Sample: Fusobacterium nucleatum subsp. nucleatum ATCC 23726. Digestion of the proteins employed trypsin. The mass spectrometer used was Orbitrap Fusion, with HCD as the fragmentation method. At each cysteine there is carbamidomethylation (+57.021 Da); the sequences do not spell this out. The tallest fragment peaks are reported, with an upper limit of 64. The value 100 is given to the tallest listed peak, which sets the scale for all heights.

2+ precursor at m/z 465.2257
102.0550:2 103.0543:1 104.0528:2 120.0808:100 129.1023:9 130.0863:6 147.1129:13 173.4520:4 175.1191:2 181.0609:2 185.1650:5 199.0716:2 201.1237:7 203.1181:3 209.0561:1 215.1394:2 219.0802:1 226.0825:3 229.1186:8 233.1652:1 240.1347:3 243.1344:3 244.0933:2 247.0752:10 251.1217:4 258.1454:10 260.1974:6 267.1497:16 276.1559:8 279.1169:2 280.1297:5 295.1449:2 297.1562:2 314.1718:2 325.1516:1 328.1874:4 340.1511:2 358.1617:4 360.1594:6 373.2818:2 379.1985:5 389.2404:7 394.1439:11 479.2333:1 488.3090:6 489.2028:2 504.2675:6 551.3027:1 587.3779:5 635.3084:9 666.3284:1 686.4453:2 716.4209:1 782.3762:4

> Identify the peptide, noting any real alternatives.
{"FFMDLEK": "secure, 99%"}

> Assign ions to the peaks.
* 147.1129 = y(1)
* 276.1559 = y(2)
* 389.2404 = y(3)
* 504.2675 = y(4)
* 635.3084 = y(5)
* 782.3762 = y(6)
* 295.1449 = b(2)
* 129.1023 = y(1)-H2O
* 130.0863 = y(1)-NH3
* 258.1454 = y(2)-H2O
* 267.1497 = a(2)
* 201.1237 = internal DL-CO
* 215.1394 = internal LE-CO
* 219.0802 = internal MD-CO
* 229.1186 = internal DL
* 243.1344 = internal LE
* 247.0752 = internal MD
* 251.1217 = internal FM-CO
* 279.1169 = internal FM
* 340.1511 = internal DLE-H2O
* 358.1617 = internal DLE
* 360.1594 = internal MDL
* 394.1439 = internal FMD
* 489.2028 = internal MDLE
* 102.0550 = imm(E)
* 104.0528 = imm(M)
* 120.0808 = imm(F)

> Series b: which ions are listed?
b2.